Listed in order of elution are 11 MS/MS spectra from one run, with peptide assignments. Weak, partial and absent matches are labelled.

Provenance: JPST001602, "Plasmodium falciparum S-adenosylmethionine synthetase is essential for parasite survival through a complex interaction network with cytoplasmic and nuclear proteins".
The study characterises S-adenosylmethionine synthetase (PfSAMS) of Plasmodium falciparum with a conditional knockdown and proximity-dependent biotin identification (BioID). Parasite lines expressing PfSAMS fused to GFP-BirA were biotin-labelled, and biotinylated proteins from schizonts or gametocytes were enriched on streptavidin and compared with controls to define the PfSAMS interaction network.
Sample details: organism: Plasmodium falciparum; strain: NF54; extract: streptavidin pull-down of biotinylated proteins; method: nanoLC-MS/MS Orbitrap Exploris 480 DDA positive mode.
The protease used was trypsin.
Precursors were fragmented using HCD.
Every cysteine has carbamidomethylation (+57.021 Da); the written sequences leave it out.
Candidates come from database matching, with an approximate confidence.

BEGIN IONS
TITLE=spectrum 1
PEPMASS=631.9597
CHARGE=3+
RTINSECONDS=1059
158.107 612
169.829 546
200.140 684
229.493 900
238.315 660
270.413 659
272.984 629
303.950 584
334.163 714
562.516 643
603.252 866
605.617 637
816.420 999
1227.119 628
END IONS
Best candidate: HTYSNVSSSDPSIENTR, uncertain, 60% / none of these, uncertain, 40%
Fragment ions: 603.252 = b5, 816.420 = y7

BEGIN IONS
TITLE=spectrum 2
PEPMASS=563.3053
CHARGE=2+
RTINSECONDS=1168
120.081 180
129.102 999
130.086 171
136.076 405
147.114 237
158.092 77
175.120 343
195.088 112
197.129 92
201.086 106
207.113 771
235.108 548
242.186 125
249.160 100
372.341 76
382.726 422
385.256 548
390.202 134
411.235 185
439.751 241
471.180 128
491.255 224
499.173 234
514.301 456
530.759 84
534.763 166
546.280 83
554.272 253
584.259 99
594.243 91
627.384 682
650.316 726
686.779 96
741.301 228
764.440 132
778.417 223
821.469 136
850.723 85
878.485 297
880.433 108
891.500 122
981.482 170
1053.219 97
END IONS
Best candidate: SFIKPYNEK, favoured, 80% / none of these, outside chance, 20%
Fragment ions: 120.081 = immonium F, 129.102 = y1-H2O, 130.086 = y1-NH3, 136.076 = immonium Y, 147.114 = y1, 207.113 = a2, 235.108 = b2, 390.202 = y3, 650.316 = y5, 778.417 = y6, 891.500 = y7

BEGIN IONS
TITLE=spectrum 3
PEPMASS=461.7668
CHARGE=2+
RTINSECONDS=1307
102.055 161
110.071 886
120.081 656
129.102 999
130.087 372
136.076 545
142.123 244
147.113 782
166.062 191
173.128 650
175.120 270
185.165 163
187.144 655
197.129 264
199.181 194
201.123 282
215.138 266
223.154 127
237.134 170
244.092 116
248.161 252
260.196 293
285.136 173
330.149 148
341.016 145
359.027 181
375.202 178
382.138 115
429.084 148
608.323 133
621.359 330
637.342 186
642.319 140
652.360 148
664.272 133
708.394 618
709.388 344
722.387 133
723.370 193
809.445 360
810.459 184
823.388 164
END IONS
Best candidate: ITSPYLTK, probable, 90%
Theoretical neutral mass: 921.5171 Da; Precursor mass error: +2.1 ppm; Stretches of unproven order: P4-L6
Fragment ions: 129.102 = y1-H2O, 130.087 = y1-NH3, 136.076 = immonium Y, 147.113 = y1, 187.144 = a2, 197.129 = b2-H2O, 215.138 = b2, 248.161 = y2, 621.359 = y5, 708.394 = y6, 809.445 = y7

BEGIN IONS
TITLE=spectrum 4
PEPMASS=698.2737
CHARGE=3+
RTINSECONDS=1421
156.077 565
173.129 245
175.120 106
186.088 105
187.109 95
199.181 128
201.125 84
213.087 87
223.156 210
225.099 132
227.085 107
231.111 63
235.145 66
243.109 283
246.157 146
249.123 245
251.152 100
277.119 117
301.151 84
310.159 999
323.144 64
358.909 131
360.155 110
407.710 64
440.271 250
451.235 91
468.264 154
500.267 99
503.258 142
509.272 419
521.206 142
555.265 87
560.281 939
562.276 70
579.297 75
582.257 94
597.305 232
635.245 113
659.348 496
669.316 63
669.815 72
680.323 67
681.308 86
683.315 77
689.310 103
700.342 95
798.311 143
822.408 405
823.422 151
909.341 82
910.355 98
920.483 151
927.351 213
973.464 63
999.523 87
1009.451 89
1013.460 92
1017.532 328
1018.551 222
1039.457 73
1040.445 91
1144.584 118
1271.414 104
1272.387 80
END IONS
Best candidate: unidentified

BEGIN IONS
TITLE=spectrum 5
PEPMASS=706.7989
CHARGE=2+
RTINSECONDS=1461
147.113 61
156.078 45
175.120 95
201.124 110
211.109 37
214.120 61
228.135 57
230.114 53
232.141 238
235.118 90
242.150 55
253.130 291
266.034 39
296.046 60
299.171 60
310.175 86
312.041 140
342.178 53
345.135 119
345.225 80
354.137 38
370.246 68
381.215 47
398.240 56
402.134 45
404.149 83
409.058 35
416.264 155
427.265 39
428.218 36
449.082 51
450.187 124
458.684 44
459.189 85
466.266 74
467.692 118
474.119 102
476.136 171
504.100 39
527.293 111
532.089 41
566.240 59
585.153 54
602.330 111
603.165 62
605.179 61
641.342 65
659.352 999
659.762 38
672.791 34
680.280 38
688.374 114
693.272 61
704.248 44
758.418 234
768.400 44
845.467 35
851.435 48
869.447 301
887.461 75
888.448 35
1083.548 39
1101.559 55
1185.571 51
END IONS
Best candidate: no confident match

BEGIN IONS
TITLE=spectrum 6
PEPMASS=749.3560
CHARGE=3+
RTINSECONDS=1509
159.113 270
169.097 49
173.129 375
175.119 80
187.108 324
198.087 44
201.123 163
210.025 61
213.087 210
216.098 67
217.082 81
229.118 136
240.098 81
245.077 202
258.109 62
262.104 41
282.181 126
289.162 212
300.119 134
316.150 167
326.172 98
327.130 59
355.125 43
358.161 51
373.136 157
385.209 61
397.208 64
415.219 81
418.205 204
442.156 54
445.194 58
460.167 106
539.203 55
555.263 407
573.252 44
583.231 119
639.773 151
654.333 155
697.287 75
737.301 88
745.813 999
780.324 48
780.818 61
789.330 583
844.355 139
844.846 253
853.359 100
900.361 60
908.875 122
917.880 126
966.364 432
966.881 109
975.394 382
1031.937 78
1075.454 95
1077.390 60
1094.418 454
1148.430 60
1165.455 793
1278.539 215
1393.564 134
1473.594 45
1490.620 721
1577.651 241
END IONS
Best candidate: unassigned

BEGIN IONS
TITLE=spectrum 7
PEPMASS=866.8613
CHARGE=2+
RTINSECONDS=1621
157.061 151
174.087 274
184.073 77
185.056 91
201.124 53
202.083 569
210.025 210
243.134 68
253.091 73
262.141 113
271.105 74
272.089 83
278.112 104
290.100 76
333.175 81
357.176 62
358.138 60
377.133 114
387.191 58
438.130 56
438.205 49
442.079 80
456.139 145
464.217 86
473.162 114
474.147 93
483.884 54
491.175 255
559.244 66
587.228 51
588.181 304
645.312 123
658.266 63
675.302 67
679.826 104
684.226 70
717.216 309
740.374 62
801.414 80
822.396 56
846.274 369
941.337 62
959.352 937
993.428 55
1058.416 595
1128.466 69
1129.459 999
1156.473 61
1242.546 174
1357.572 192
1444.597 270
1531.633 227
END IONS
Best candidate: unassigned

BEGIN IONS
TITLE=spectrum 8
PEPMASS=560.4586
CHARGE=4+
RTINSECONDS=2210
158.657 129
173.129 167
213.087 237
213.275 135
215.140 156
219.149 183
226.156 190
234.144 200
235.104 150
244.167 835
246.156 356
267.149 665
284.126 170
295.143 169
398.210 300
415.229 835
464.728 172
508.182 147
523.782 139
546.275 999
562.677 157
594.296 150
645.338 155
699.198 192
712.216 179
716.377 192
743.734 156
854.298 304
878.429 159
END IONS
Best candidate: no peptide assigned

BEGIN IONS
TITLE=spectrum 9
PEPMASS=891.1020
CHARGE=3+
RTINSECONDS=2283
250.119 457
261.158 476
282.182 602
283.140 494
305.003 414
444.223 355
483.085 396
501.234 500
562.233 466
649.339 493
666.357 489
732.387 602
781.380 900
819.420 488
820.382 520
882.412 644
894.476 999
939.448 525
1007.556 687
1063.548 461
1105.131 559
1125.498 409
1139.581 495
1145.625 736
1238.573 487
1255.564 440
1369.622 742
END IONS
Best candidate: HTINLSDIINMNDEELSGDTQLAK, probable, 90%
Theoretical neutral mass: 2670.2807 Da; Precursor mass error: +1.3 ppm; Stretches of unproven order: H1-S6, N10-L16, G18-K24
Fragment ions: 649.339 = b6-NH3, 666.357 = b6, 732.387 = y7, 781.380 = b7, 819.420 = y8, 894.476 = b8, 1007.556 = b9

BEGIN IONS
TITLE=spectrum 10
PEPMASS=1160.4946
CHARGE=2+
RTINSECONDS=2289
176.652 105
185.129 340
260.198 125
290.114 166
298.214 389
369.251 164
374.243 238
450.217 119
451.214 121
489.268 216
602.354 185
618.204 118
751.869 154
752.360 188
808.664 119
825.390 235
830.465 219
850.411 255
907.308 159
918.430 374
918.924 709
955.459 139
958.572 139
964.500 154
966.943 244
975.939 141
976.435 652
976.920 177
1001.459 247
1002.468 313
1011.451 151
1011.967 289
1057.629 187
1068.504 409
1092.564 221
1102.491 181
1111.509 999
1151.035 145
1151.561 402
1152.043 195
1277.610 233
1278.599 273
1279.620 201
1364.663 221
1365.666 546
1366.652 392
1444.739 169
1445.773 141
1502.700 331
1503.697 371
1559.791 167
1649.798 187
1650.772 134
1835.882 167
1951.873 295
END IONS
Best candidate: unidentified

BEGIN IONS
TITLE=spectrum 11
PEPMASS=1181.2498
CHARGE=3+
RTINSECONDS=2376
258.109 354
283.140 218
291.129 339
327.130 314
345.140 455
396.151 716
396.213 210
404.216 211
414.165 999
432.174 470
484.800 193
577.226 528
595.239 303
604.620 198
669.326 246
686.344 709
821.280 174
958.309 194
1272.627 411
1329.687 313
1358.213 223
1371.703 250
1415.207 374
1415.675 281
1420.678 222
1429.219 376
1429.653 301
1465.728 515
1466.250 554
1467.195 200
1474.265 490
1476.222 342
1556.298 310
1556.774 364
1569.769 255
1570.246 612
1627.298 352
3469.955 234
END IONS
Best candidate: unknown